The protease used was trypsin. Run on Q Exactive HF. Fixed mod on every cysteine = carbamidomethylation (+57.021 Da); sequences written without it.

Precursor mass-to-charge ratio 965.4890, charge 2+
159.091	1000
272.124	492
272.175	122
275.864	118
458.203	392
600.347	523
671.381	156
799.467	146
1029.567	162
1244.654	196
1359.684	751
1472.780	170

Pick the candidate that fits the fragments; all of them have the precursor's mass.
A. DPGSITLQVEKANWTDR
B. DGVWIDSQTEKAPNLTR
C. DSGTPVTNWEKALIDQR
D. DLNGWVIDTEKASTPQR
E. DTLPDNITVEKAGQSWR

B

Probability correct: 99%
Interpreted peaks:
ion	m/z
y5	600.35
y6	671.38
y9	1029.57
y11	1244.65
y12	1359.68
y13	1472.78
b3	272.12
b4	458.20
imm(W)	159.09